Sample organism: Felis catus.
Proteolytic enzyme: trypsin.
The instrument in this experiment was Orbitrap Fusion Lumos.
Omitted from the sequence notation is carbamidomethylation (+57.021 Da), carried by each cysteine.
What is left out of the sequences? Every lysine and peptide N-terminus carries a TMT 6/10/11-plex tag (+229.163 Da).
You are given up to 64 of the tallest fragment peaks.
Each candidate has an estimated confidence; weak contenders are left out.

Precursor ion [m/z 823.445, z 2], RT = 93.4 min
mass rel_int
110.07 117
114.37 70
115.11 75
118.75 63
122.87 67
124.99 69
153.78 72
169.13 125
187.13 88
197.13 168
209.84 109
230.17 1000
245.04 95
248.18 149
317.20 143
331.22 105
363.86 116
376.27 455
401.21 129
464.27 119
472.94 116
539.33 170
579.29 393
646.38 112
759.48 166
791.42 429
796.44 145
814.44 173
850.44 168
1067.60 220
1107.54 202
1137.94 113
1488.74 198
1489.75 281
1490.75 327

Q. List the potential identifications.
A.
- SFDTGLQEYK | confident, 99%

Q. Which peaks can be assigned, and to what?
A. intact tag 230.17; y1 376.27; b3 579.29; y7 1067.60; b8 1107.54; p-H2O^2 814.44; y2 539.33; b6 850.44; y4 796.44; b1 317.20; b2 464.27

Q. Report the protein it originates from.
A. Occludin (OCLN, A0ABI7XYD5), residues 434 to 443.

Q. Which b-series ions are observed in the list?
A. b1, b2, b3, b6 and b8.

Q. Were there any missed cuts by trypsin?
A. No missed sites.

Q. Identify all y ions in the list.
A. y1, y2, y4 and y7.